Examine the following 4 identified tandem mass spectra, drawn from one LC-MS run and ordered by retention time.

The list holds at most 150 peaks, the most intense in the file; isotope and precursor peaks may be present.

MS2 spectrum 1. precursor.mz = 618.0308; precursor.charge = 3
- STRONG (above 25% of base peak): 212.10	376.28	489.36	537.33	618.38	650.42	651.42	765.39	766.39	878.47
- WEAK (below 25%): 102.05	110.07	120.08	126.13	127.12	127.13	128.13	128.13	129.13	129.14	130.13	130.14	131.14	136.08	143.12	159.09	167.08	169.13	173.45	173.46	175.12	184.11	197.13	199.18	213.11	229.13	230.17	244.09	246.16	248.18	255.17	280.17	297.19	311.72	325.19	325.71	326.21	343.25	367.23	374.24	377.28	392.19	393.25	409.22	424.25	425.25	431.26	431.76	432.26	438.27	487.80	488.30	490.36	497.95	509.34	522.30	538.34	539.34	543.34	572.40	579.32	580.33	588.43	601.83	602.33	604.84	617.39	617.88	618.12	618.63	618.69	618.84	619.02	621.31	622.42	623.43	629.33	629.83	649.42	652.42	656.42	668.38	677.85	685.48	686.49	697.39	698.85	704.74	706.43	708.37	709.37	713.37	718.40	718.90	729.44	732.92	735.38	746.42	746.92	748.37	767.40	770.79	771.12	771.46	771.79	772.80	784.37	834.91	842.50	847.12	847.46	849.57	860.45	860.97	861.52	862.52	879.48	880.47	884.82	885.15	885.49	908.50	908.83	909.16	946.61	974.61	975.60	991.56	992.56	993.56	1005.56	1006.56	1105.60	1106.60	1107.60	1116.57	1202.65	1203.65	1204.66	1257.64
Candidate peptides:
#1 (+229.16)-HGLIPNLLGEGIYAR [0.90]
Chemical formula: C82[13C]4H139N22[15N]O22; Theoretical neutral mass: 1851.0570 Da; Error: +7.3 ppm; Explained intensity: 67%; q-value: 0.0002; Source protein: Glycogen debranching enzyme (AGL, P35573)
Peak identities:
| m/z | ion |
|---|---|
| 175.12 | y1+ |
| 246.16 | y2+ |
| 409.22 | y3+ |
| 522.30 | y4+ |
| 579.32 | y5+ |
| 708.37 | y6+ |
| 765.39 | y7+ |
| 878.47 | y8+ |
| 991.56 | y9+ |
| 1105.60 | y10+ |
| 1202.65 | y11+ |
| 601.83 | y11++ |
| 367.23 | b1+ |
| 424.25 | b2+ |
| 537.33 | b3+ |
| 650.42 | b4+ |
| 325.71 | b4++ |
| 374.24 | b5++ |
| 861.52 | b6+ |
| 431.26 | b6++ |
| 974.61 | b7+ |
| 487.80 | b7++ |
| 229.13 | y2-NH3+ |
| 392.19 | y3-NH3+ |
| 509.34 | a3+ |
| 622.42 | a4+ |
| 946.61 | a7+ |
| 184.11 | PN-CO internal |
| 212.10 | PN internal |
| 244.09 | GEG internal |
| 325.19 | IPN internal |
| 438.27 | LIPN internal |
| 102.05 | Imm-E |
| 110.07 | Imm-H |
| 136.08 | Imm-Y |
| 230.17 | whole tag |
| 126.13 | reporter ion |
| 127.12 | reporter ion |
| 127.13 | reporter ion |
| 128.13 | reporter ion |
| 128.13 | reporter ion |
| 129.13 | reporter ion |
| 129.14 | reporter ion |
| 130.13 | reporter ion |
| 130.14 | reporter ion |
| 131.14 | reporter ion |
| 213.11 | PN internal isotope |
| 326.21 | b4++ isotope |
| 425.25 | b2+ isotope |
| 431.76 | b6++ isotope |
| 432.26 | b6++ 2nd isotope |
| 488.30 | b7++ isotope |
| 538.34 | b3+ isotope |
| 539.34 | b3+ 2nd isotope |
| 580.33 | y5+ isotope |
| 602.33 | y11++ isotope |
| 623.43 | a4+ isotope |
| 651.42 | b4+ isotope |
| 652.42 | b4+ 2nd isotope |
| 709.37 | y6+ isotope |
| 766.39 | y7+ isotope |
| 767.40 | y7+ 2nd isotope |
| 862.52 | b6+ isotope |
| 879.48 | y8+ isotope |
| 992.56 | y9+ isotope |
| 993.56 | y9+ 2nd isotope |
| 1106.60 | y10+ isotope |
| 1107.60 | y10+ 2nd isotope |
| 1203.65 | y11+ isotope |
| 1204.66 | y11+ 2nd isotope |

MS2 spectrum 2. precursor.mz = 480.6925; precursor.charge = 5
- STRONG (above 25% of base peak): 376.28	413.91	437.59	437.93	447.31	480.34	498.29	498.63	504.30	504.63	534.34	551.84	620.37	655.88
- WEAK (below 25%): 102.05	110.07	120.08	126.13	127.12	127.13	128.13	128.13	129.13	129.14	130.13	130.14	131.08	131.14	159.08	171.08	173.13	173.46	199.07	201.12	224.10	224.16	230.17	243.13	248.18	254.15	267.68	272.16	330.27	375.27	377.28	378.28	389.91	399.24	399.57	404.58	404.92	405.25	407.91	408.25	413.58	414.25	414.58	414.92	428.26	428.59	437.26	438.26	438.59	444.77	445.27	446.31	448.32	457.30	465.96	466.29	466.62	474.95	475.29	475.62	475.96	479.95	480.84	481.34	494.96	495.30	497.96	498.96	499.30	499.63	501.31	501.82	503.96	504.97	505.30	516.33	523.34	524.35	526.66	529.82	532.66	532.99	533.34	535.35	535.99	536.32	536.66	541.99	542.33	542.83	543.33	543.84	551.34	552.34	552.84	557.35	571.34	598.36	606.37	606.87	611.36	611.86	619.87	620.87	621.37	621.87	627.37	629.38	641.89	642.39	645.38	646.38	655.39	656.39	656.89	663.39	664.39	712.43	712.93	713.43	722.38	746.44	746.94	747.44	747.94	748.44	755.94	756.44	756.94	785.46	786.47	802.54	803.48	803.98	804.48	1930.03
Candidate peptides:
#1 (+229.16)-WK(+229.16)DLTHAISILESAK(+229.16) [0.99]
Chemical formula: C102[13C]12H186N23[15N]3O29; Theoretical neutral mass: 2398.4193 Da; Error: +2.9 ppm; Explained intensity: 67%; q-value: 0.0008
Peak identities:
| m/z | ion |
|---|---|
| 376.28 | y1+ |
| 447.31 | y2+ |
| 224.16 | y2++ |
| 534.34 | y3+ |
| 267.68 | y3++ |
| 663.39 | y4+ |
| 444.77 | b3++ |
| 501.31 | b4++ |
| 551.84 | b5++ |
| 620.37 | b6++ |
| 413.91 | b6+++ |
| 655.88 | b7++ |
| 437.59 | b7+++ |
| 712.43 | b8++ |
| 475.29 | b8+++ |
| 755.94 | b9++ |
| 504.30 | b9+++ |
| 541.99 | b10+++ |
| 516.33 | y3-H2O+ |
| 645.38 | y4-H2O+ |
| 542.83 | b5-H2O++ |
| 611.36 | b6-H2O++ |
| 746.94 | b9-H2O++ |
| 803.48 | b10-H2O++ |
| 131.08 | SA-CO internal |
| 159.08 | SA internal |
| 173.13 | IS-CO internal |
| 201.12 | IS internal |
| 243.13 | LE internal |
| 254.15 | AIS-H2O internal |
| 272.16 | AIS internal |
| 102.05 | Imm-E |
| 110.07 | Imm-H |
| 230.17 | whole tag |
| 126.13 | reporter ion |
| 127.12 | reporter ion |
| 127.13 | reporter ion |
| 128.13 | reporter ion |
| 128.13 | reporter ion |
| 129.13 | reporter ion |
| 129.14 | reporter ion |
| 130.13 | reporter ion |
| 130.14 | reporter ion |
| 131.14 | reporter ion |
| 377.28 | y1+ isotope |
| 378.28 | y1+ 2nd isotope |
| 414.25 | b6+++ isotope |
| 414.58 | b6+++ 2nd isotope |
| 414.92 | b6+++ 3rd isotope |
| 437.93 | b7+++ isotope |
| 438.26 | b7+++ 2nd isotope |
| 438.59 | b7+++ 3rd isotope |
| 445.27 | b3++ isotope |
| 448.32 | y2+ isotope |
| 475.62 | b8+++ isotope |
| 475.96 | b8+++ 2nd isotope |
| 501.82 | b4++ isotope |
| 504.63 | b9+++ isotope |
| 504.97 | b9+++ 2nd isotope |
| 505.30 | b9+++ 3rd isotope |
| 535.35 | y3+ isotope |
| 542.33 | b10+++ isotope |
| 543.33 | b5-H2O++ isotope |
| 543.84 | b5-H2O++ 2nd isotope |
| 552.34 | b5++ isotope |
| 552.84 | b5++ 2nd isotope |
| 611.86 | b6-H2O++ isotope |
| 620.87 | b6++ isotope |
| 621.37 | b6++ 2nd isotope |
| 621.87 | b6++ 3rd isotope |
| 646.38 | y4-H2O+ isotope |
| 656.39 | b7++ isotope |
| 656.89 | b7++ 2nd isotope |
| 664.39 | y4+ isotope |
| 712.93 | b8++ isotope |
| 713.43 | b8++ 2nd isotope |
| 747.44 | b9-H2O++ isotope |
| 747.94 | b9-H2O++ 2nd isotope |
| 748.44 | b9-H2O++ 3rd isotope |
| 756.44 | b9++ isotope |
| 756.94 | b9++ 2nd isotope |
| 803.98 | b10-H2O++ isotope |
| 804.48 | b10-H2O++ 2nd isotope |

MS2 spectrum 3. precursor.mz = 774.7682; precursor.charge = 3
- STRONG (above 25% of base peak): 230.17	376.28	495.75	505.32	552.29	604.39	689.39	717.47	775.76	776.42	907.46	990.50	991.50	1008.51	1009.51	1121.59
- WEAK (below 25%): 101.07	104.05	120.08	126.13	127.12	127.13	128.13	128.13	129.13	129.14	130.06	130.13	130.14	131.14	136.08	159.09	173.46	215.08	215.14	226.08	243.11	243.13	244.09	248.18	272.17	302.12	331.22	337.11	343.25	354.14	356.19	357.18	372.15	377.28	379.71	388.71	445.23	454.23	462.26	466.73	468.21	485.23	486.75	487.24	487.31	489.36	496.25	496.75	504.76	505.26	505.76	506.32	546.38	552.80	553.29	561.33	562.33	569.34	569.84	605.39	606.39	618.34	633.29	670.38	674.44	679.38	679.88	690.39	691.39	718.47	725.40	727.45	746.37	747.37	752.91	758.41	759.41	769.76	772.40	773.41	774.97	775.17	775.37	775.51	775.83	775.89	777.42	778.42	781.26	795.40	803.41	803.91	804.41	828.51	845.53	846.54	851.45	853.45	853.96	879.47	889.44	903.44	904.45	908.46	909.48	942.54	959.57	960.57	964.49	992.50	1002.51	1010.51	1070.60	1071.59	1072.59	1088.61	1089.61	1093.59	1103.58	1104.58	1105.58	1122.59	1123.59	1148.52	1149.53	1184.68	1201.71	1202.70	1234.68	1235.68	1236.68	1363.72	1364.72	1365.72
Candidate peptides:
#1 (+229.16)-TMVQSMTLLENQLVEK(+229.16) [0.99]
Chemical formula: C95[13C]8H178N22[15N]2O31S2; Theoretical neutral mass: 2321.2740 Da; Error: +3.8 ppm; Explained intensity: 69%; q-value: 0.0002; Source protein: Cilia- and flagella-associated protein 69 (CFAP69, A5D8W1)
Peak identities:
| m/z | ion |
|---|---|
| 376.28 | y1+ |
| 505.32 | y2+ |
| 604.39 | y3+ |
| 717.47 | y4+ |
| 845.53 | y5+ |
| 959.57 | y6+ |
| 1088.61 | y7+ |
| 1201.71 | y8+ |
| 331.22 | b1+ |
| 462.26 | b2+ |
| 561.33 | b3+ |
| 689.39 | b4+ |
| 776.42 | b5+ |
| 907.46 | b6+ |
| 1008.51 | b7+ |
| 1121.59 | b8+ |
| 1234.68 | b9+ |
| 1363.72 | b10+ |
| 487.31 | y2-H2O+ |
| 942.54 | y6-NH3+ |
| 1070.60 | y7-H2O+ |
| 1071.59 | y7-NH3+ |
| 1184.68 | y8-NH3+ |
| 758.41 | b5-H2O+ |
| 889.44 | b6-H2O+ |
| 990.50 | b7-H2O+ |
| 1103.58 | b8-H2O+ |
| 879.47 | a6+ |
| 1093.59 | a8+ |
| 215.14 | TL internal |
| 226.08 | EN-H2O internal |
| 243.11 | NQ internal |
| 243.13 | LE internal |
| 244.09 | EN internal |
| 354.14 | ENQ-H2O internal |
| 356.19 | NQL internal |
| 357.18 | LEN internal |
| 372.15 | ENQ internal |
| 485.23 | LENQ internal |
| 101.07 | Imm-Q |
| 104.05 | Imm-M |
| 230.17 | whole tag |
| 126.13 | reporter ion |
| 127.12 | reporter ion |
| 127.13 | reporter ion |
| 128.13 | reporter ion |
| 128.13 | reporter ion |
| 129.13 | reporter ion |
| 129.14 | reporter ion |
| 130.13 | reporter ion |
| 130.14 | reporter ion |
| 131.14 | reporter ion |
| 377.28 | y1+ isotope |
| 506.32 | y2+ isotope |
| 562.33 | b3+ isotope |
| 605.39 | y3+ isotope |
| 606.39 | y3+ 2nd isotope |
| 690.39 | b4+ isotope |
| 691.39 | b4+ 2nd isotope |
| 718.47 | y4+ isotope |
| 759.41 | b5-H2O+ isotope |
| 777.42 | b5+ isotope |
| 778.42 | b5+ 2nd isotope |
| 846.54 | y5+ isotope |
| 908.46 | b6+ isotope |
| 960.57 | y6+ isotope |
| 991.50 | b7-H2O+ isotope |
| 992.50 | b7-H2O+ 2nd isotope |
| 1009.51 | b7+ isotope |
| 1010.51 | b7+ 2nd isotope |
| 1072.59 | y7-NH3+ isotope |
| 1089.61 | y7+ isotope |
| 1104.58 | b8-H2O+ isotope |
| 1105.58 | b8-H2O+ 2nd isotope |
| 1122.59 | b8+ isotope |
| 1123.59 | b8+ 2nd isotope |
| 1202.70 | y8+ isotope |
| 1235.68 | b9+ isotope |
| 1236.68 | b9+ 2nd isotope |
| 1364.72 | b10+ isotope |
| 1365.72 | b10+ 2nd isotope |

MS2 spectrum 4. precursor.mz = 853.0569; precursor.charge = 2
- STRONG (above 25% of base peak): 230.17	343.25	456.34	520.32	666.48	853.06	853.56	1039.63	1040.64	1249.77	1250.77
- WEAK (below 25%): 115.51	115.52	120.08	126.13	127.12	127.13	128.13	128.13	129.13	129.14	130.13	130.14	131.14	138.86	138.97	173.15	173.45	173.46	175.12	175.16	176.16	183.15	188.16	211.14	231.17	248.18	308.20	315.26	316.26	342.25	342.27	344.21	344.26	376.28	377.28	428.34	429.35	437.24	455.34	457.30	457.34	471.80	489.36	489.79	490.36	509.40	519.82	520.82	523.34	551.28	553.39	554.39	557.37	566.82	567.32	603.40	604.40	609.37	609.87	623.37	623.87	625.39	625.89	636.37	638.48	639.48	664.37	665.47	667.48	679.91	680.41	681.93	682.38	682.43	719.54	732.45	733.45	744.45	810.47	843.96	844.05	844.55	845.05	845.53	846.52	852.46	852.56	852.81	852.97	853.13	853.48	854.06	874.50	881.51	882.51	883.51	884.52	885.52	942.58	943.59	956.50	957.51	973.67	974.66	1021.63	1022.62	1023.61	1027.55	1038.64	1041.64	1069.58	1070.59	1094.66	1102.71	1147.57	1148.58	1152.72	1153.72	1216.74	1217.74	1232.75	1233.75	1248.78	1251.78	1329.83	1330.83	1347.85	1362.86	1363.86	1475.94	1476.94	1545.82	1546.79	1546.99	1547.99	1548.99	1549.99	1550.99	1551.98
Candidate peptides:
#1 (+229.16)-LLPLPPLENLK(+229.16) [0.99]
Chemical formula: C76[13C]8H143N15[15N]2O19; Theoretical neutral mass: 1704.0955 Da; Error: +2.2 ppm; Explained intensity: 84%; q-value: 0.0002; Source protein: Maestro heat-like repeat-containing protein family member 2B (MROH2B, Q7Z745)
Peak identities:
| m/z | ion |
|---|---|
| 376.28 | y1+ |
| 489.36 | y2+ |
| 603.40 | y3+ |
| 732.45 | y4+ |
| 845.53 | y5+ |
| 942.58 | y6+ |
| 471.80 | y6++ |
| 1039.63 | y7+ |
| 520.32 | y7++ |
| 1152.72 | y8+ |
| 1249.77 | y9+ |
| 625.39 | y9++ |
| 1362.86 | y10+ |
| 681.93 | y10++ |
| 343.25 | b1+ |
| 456.34 | b2+ |
| 553.39 | b3+ |
| 666.48 | b4+ |
| 973.67 | b7+ |
| 1102.71 | b8+ |
| 1216.74 | b9+ |
| 1329.83 | b10+ |
| 1021.63 | y7-H2O+ |
| 1022.62 | y7-NH3+ |
| 1232.75 | y9-NH3+ |
| 315.26 | a1+ |
| 428.34 | a2+ |
| 638.48 | a4+ |
| 844.05 | p-H2O++ |
| 844.55 | p-NH3++ |
| 853.06 | p++ |
| 183.15 | LP-CO internal |
| 211.14 | LP internal |
| 308.20 | PLP internal |
| 437.24 | PPLE internal |
| 551.28 | PPLEN internal |
| 664.37 | PPLENL internal |
| 230.17 | whole tag |
| 126.13 | reporter ion |
| 127.12 | reporter ion |
| 127.13 | reporter ion |
| 128.13 | reporter ion |
| 128.13 | reporter ion |
| 129.13 | reporter ion |
| 129.14 | reporter ion |
| 130.13 | reporter ion |
| 130.14 | reporter ion |
| 131.14 | reporter ion |
| 231.17 | whole tag isotope |
| 316.26 | a1+ isotope |
| 344.26 | b1+ isotope |
| 377.28 | y1+ isotope |
| 429.35 | a2+ isotope |
| 457.34 | b2+ isotope |
| 490.36 | y2+ isotope |
| 520.82 | y7++ isotope |
| 554.39 | b3+ isotope |
| 604.40 | y3+ isotope |
| 625.89 | y9++ isotope |
| 639.48 | a4+ isotope |
| 667.48 | b4+ isotope |
| 682.43 | y10++ isotope |
| 733.45 | y4+ isotope |
| 845.05 | p-NH3++ isotope |
| 853.56 | p++ isotope |
| 854.06 | p++ 2nd isotope |
| 943.59 | y6+ isotope |
| 1023.61 | y7-NH3+ isotope |
| 1040.64 | y7+ isotope |
| 1041.64 | y7+ 2nd isotope |
| 1153.72 | y8+ isotope |
| 1217.74 | b9+ isotope |
| 1233.75 | y9-NH3+ isotope |
| 1250.77 | y9+ isotope |
| 1251.78 | y9+ 2nd isotope |
| 1330.83 | b10+ isotope |
| 1363.86 | y10+ isotope |

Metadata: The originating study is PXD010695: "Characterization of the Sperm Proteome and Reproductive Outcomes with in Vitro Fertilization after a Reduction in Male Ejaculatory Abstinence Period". Organism(s): Homo sapiens. The sample: material: sperm from semen; clinical group: normal. Digestion protease: trypsin. Instrument = Orbitrap Fusion; fragmentation = HCD.